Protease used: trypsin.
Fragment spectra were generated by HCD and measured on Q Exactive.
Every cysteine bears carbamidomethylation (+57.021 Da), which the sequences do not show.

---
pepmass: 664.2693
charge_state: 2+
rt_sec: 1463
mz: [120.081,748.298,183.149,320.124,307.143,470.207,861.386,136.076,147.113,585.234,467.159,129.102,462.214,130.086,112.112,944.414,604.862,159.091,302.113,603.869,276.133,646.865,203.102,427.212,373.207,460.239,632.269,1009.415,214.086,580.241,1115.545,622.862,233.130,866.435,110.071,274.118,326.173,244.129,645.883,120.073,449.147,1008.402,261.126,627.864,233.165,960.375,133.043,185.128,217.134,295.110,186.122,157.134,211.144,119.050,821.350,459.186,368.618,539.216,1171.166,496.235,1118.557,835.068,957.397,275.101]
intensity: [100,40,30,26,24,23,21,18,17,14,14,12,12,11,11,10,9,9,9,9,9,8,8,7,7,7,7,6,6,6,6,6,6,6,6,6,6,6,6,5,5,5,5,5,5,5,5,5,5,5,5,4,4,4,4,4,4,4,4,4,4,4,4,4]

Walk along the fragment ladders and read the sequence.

The precursor at m/z 664.2693, charge 2+, has a neutral mass of 1326.524 Da.

The y series is read from the C-terminus and starts from water plus a proton (19.018):
y1 147.113: +128.095 = K
y2 307.143: +160.030 = C(+57.02)
y3 470.207: +163.064 = Y
y4 585.234: +115.027 = D
y5 748.298: +163.064 = Y
y6 861.386: +113.088 = L/I
From the last y ion to the intact peptide (MH+): 466.15 = an open gap

The b ladder begins at 1.007 (a proton) and is read from the N-terminus:
b ion 320.124: +319.117 = an open gap
b ion 467.159: +147.035 = M(+15.99)
b ion 580.241: +113.082 = L/I

That gives (319.117 Da)M(ox)LYDYCK; these steps do not settle the rest. Mass does not tell L from I, so L stands for either.

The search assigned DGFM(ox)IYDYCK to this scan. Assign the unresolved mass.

Gap 319.117 -> DGF (319.117)
Whole peptide: calculated 1326.526 Da, measured 1326.524.

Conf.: 99%
Ions assigned:
Imm-F 120.081
y5 748.298
b3 320.124
y2 307.143
y3 470.207
y6 861.386
Imm-Y 136.076
y1 147.113
y4 585.234
b4 467.159
y1-H2O 129.102
y1-NH3 130.086
y7-CH4SO 944.414
b3-H2O 302.113
p-CH4SO++ 632.269
b5 580.241
int M(ox)I-CO 233.130
b4-H2O 449.147
int M(ox)I 261.126
Imm-C(cam) 133.043
int FM(ox) 295.110
int M(ox)IYD 539.216
b8-CH4SO 957.397